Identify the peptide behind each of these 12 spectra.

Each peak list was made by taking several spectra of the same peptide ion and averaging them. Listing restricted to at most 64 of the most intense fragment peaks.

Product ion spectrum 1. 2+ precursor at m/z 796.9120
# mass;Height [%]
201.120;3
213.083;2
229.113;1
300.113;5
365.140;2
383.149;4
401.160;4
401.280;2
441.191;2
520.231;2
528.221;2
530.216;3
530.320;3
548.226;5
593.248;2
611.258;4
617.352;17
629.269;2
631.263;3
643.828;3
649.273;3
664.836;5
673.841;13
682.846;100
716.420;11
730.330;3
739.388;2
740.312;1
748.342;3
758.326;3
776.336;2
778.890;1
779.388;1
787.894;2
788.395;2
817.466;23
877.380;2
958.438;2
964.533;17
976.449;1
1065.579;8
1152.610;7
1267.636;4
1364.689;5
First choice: DLPDSTFTVSELIR - very strong, 99%
Order not shown by the fragments: L12-R14
Fragment annotation:
401.280: y3
530.320: y4
617.352: y5
716.420: y6
817.466: y7
964.533: y8
1065.579: y9
1152.610: y10
1267.636: y11
1364.689: y12
682.846: y12^2+
739.388: y13^2+
229.113: b2
441.191: b4
528.221: b5
629.269: b6
776.336: b7
877.380: b8
976.449: b9
673.841: y12-H2O^2+
611.258: b6-H2O
758.326: b7-H2O
958.438: b9-H2O
201.120: a2
748.342: a7
787.894: prec-H2O^2+
213.083: PD internal
300.113: PDS internal
401.160: PDST internal
548.226: PDSTF internal
649.273: PDSTFT internal
788.395: prec-H2O^2+ M+1

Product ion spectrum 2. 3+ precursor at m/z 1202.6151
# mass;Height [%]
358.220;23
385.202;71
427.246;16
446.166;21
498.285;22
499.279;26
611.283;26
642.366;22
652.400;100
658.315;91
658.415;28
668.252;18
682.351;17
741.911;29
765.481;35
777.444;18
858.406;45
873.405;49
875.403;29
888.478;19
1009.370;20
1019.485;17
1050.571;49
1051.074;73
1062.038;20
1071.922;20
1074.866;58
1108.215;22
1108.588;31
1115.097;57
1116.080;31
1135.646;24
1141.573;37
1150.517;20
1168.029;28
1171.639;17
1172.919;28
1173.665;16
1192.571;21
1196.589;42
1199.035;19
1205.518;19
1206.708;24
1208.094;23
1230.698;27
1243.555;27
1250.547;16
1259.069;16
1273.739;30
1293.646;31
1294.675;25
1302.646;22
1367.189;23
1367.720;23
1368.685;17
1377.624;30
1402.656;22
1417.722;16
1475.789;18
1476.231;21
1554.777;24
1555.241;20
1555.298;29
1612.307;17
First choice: ADVVLC(+57.02)NTFEDLEPDIFGAHSPAAASILPIGPLR - strong, 90%
Order not shown by the fragments: A1-V4, E10-D11, P14-I27, P29-R34
Fragment annotation:
652.400: y6
765.481: y7
1050.571: y21^2+
1115.097: y22^2+
1171.639: y23^2+
1293.646: y25^2+
1367.189: y26^2+
1417.722: y27^2+
1554.777: y29^2+
385.202: b4
498.285: b5
658.315: b6
873.405: b8
1377.624: b12
741.911: y15-NH3^2+
777.444: y16-NH3^2+
1205.518: b22-H2O^2+
1196.589: prec-H2O^3+
427.246: DVVL internal
1051.074: y21^2+ M+1
1555.298: y29^2+ M+1

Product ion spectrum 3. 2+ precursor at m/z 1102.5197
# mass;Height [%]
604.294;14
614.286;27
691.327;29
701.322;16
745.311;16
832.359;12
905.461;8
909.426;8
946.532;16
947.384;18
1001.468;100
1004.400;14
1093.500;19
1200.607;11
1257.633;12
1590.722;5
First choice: AMPSGGLSMDGPPTTLSGTGVDR - strong, 90%
Order not shown by the fragments: A1-M2, P3-S4, G5-L7, P12-T14, T15-L16, G18-R23
Fragment annotation:
604.294: y6
691.327: y7
905.461: y9
1200.607: y12
1257.633: y13
1590.722: y16
909.426: y19^2+
1001.468: y21^2+
614.286: b7
701.322: b8
832.359: b9
947.384: b10
1004.400: b11
1093.500: prec-H2O^2+

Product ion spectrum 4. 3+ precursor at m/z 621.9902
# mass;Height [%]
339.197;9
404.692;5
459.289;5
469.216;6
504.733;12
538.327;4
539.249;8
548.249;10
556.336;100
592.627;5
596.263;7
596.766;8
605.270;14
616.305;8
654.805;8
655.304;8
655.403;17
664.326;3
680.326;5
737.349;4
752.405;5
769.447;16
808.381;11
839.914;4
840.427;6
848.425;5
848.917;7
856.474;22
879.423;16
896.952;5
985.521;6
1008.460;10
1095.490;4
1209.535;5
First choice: APVTHTGSGAESNVPLQAK - very strong, 99%
Order not shown by the fragments: V3-G7, S8-G9, L16-K19
Fragment annotation:
459.289: y4
556.336: y5
655.403: y6
769.447: y7
856.474: y8
985.521: y9
848.425: y17^2+
896.952: y18^2+
664.326: b7
808.381: b9
404.692: b9^2+
879.423: b10
1008.460: b11
504.733: b11^2+
1095.490: b12
548.249: b12^2+
1209.535: b13
605.270: b13^2+
654.805: b14^2+
839.914: y17-NH3^2+
539.249: b12-H2O^2+
596.263: b13-H2O^2+
616.305: prec-NH3^3+
339.197: PLQ internal
596.766: b13-H2O^2+ M+1
655.304: b14^2+ M+1
840.427: y17-NH3^2+ M+1
848.917: y17^2+ M+1

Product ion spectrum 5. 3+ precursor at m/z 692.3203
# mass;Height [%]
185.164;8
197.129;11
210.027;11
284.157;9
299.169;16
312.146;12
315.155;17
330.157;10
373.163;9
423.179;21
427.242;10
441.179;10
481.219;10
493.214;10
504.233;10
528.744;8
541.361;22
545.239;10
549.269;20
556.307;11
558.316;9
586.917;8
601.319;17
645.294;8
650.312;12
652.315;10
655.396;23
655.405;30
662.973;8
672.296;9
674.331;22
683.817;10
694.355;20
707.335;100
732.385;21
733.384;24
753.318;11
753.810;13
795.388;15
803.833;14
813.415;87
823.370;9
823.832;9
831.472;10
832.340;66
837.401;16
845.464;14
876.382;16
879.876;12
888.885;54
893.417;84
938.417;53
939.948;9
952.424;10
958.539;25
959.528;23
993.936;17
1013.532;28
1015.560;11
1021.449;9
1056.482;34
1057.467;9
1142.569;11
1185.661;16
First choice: AQVLGTWDDHDYGLNDAGK - very strong, 99%
Order not shown by the fragments: A1-Q2, W7-D9, G13-L14, N15-K19
Fragment annotation:
504.233: y5
674.331: y7
837.401: y8
952.424: y9
545.239: y10^2+
753.318: y13^2+
803.833: y14^2+
832.340: y15^2+
888.885: y16^2+
938.417: y17^2+
299.169: b3
373.163: y4-NH3
823.832: y15-NH3^2+
879.876: y16-H2O^2+
993.936: y18-NH3^2+
753.810: y13^2+ M+1

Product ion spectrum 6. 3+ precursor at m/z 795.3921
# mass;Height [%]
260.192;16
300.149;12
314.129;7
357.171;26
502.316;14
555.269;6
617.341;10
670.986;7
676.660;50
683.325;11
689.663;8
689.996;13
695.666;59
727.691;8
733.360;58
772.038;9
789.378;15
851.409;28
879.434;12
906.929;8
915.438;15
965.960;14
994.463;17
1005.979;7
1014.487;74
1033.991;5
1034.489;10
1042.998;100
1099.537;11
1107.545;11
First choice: ADIGPTQLNETHLDFDDLEIK - very strong, 99%
Order not shown by the fragments: A1-D2, L8-H12, F15-D16, L18-E19, I20-K21
Fragment annotation:
260.192: y2
502.316: y4
617.341: y5
879.434: y7
994.463: y8
1107.545: y9
851.409: y14^2+
915.438: y15^2+
965.960: y16^2+
1014.487: y17^2+
1042.998: y18^2+
695.666: y18^3+
1099.537: y19^2+
733.360: y19^3+
300.149: b3
357.171: b4
555.269: b6
683.325: b7
906.929: y15-NH3^2+
1005.979: y17-NH3^2+
1033.991: y18-H2O^2+
1034.489: y18-NH3^2+
789.378: prec-H2O^3+

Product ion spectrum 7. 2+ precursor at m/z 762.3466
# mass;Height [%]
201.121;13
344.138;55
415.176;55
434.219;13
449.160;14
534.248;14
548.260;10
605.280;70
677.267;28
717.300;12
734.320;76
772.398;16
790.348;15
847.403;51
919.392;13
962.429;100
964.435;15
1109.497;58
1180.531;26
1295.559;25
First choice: DIDAFDLEGNTEGK - very strong, 99%
Order not shown by the fragments: D1-I2, T11-K14
Fragment annotation:
434.219: y4
548.260: y5
605.280: y6
734.320: y7
847.403: y8
962.429: y9
1109.497: y10
1180.531: y11
1295.559: y12
344.138: b3
415.176: b4
677.267: b6
790.348: b7
919.392: b8
717.300: y7-NH3
201.121: a2
449.160: DAFD internal

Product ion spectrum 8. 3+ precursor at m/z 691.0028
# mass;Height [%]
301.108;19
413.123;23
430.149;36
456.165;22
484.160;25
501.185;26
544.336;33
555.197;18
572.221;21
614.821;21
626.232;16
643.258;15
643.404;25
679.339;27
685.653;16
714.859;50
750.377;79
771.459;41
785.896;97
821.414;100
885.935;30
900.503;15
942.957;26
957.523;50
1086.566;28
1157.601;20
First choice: ADNEAAAAEAAEGEGAVATKPK - very strong, 99%
Order not shown by the fragments: A1-D2, G15-A16, A18-K22
Fragment annotation:
544.336: y5
643.404: y6
771.459: y8
900.503: y9
957.523: y10
1086.566: y11
1157.601: y12
614.821: y13^2+
679.339: y14^2+
714.859: y15^2+
750.377: y16^2+
785.896: y17^2+
821.414: y18^2+
885.935: y19^2+
942.957: y20^2+
301.108: b3
430.149: b4
501.185: b5
572.221: b6
643.258: b7
413.123: b4-NH3
484.160: b5-NH3
555.197: b6-NH3
626.232: b7-NH3

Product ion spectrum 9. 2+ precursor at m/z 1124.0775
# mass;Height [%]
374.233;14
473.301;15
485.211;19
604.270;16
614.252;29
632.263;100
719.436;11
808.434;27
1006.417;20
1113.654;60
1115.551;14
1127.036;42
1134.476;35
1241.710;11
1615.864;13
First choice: AC(+57.02)ASLEPNYQPPVTFVVVQK - strong, 90%
Order not shown by the fragments: A1-E6, P7-Y9, P11-T14, F15-V16, V18-K20
Fragment annotation:
374.233: y3
473.301: y4
719.436: y6
1113.654: y10
1241.710: y11
1615.864: y14
808.434: y14^2+
632.263: b6
1006.417: b9
1134.476: b10
485.211: b5-H2O
614.252: b6-H2O
604.270: a6
1115.551: prec-NH3^2+

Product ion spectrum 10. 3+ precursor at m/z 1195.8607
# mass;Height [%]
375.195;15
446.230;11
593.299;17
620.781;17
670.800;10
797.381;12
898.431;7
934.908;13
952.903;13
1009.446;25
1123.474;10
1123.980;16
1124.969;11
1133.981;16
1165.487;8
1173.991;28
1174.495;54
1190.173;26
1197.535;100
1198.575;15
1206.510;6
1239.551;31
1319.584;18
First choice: AAAAEAGHPDWELPDDAGEINDTPEDTGFFAAER - strong, 90%
Order not shown by the fragments: A1-E12, P14-A17, G18-D22, P24-D26, G28-F29, A32-R34
Fragment annotation:
375.195: y3
446.230: y4
593.299: y5
797.381: y7
898.431: y8
1239.551: y11
670.800: y12^2+
934.908: y17^2+
1133.981: y21^2+
1206.510: b12
1319.584: b13
1123.474: b22^2+
1173.991: b23^2+
1124.969: y21-H2O^2+
1165.487: b23-NH3^2+
1190.173: prec-NH3^3+
1123.980: b22^2+ M+1
1174.495: b23^2+ M+1

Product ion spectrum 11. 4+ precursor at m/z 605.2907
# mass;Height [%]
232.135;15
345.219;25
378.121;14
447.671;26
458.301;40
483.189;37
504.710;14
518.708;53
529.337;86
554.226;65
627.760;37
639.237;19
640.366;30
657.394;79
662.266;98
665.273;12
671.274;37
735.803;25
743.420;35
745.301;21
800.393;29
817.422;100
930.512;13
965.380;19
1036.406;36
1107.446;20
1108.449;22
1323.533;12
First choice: ADFGHHNDAAAFSFLC(+57.02)QALLGR - very strong, 99%
Order not shown by the fragments: A1-H6, N7-D8, G21-R22
Fragment annotation:
232.135: y2
345.219: y3
458.301: y4
529.337: y5
657.394: y6
817.422: y7
930.512: y8
665.273: b6
447.671: b8^2+
965.380: b9
483.189: b9^2+
1036.406: b10
518.708: b10^2+
1107.446: b11
554.226: b11^2+
627.760: b12^2+
671.274: b13^2+
640.366: y6-NH3
800.393: y7-NH3
1323.533: b13-H2O
662.266: b13-H2O^2+
735.803: b14-H2O^2+
1108.449: b11 M+1

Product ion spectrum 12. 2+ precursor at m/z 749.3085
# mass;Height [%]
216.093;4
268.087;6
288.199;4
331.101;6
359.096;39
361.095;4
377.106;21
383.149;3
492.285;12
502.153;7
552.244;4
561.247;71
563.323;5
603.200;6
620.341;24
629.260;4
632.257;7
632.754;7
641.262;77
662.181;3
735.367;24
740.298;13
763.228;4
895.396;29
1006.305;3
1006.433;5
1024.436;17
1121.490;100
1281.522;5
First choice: DTC(+57.02)PEC(+57.02)DGAGFIR - very strong, 99%
Order not shown by the fragments: D1-T2, G10-F11, I12-R13
Fragment annotation:
288.199: y2
492.285: y4
563.323: y5
620.341: y6
735.367: y7
895.396: y8
1024.436: y9
1121.490: y10
561.247: y10^2+
1281.522: y11
641.262: y11^2+
377.106: b3
603.200: b5
763.228: b6
1006.305: b9
1006.433: y9-H2O
552.244: y10-H2O^2+
632.257: y11-H2O^2+
632.754: y11-NH3^2+
359.096: b3-H2O
740.298: prec-H2O^2+
502.153: PEC(+57.02)D internal

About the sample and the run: Organism(s): Zea mays. Fragmentation = CID.